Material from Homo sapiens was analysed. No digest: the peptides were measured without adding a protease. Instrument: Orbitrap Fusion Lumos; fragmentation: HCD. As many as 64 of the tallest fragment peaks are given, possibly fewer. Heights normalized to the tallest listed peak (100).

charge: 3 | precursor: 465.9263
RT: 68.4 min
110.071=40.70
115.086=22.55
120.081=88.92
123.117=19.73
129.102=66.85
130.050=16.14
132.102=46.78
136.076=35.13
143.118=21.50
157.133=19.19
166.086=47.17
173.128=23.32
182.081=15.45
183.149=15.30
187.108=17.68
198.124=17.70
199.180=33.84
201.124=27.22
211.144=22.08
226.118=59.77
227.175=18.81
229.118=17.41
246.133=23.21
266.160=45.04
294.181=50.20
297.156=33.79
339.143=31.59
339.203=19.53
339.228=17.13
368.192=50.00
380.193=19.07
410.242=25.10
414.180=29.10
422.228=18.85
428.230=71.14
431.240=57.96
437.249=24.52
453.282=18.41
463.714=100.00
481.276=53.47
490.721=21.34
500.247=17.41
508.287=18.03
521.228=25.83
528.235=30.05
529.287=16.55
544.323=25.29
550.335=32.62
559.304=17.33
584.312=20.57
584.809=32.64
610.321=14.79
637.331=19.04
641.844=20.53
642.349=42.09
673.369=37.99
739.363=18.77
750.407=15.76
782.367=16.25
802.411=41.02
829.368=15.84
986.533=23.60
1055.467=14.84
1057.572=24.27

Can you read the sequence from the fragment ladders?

The precursor has m/z 465.9263 and charge 3+, which gives a neutral mass of 1394.757 Da.

In the y series, reading runs from the C-terminus and begins at water plus a proton (19.018):
y1 166.086: +147.068 = F
y2 294.181: +128.095 = K
y3 431.240: +137.059 = H
y4 544.323: +113.083 = L/I
y5 673.369: +129.046 = E
y6 802.411: +129.042 = E
y8 986.533: +184.122 = tentatively A + L/I, order unknown
y9 1057.572: +71.039 = A
Remaining mass between the last y ion and MH+: 338.19 = unidentified residues

With a proton (1.007) as the starting point, the b ladder from the N-terminus reads:
b2 211.144: +210.137 = tentatively L/I + P, order unknown
b3 339.203: +128.059 = Q
b4 410.242: +71.039 = A
b5 481.276: +71.034 = A

From b 481.276, y 802.411 and the neutral mass: 113.08 = L/I

These steps get as far as (210.137 Da)QAALEELHKF, leaving the gaps open. Leu and Ile weigh the same, so both are written L.

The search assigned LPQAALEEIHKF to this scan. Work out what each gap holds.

The gap of 210.137 is LP, calculated 210.137.
Peptide mass: 1394.756 Da (calculated).

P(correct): 99%
Assigned peaks:
- Imm-H, 110.071
- Imm-F, 120.081
- y1+, 166.086
- a2+, 183.149
- b2+, 211.144
- y2+, 294.181
- internal PQA, 297.156
- b3+, 339.203
- internal PQAA, 368.192
- internal EIH, 380.193
- b4+, 410.242
- y11+++, 428.230
- y3+, 431.240
- a5+, 453.282
- b5+, 481.276
- internal EIHK, 508.287
- y9++, 529.287
- y4+, 544.323
- y10-H2O++, 584.312
- y10-NH3++, 584.809
- internal PQAALE, 610.321
- y11++, 641.844
- y5+, 673.369
- y6+, 802.411
- y8+, 986.533
- y9+, 1057.572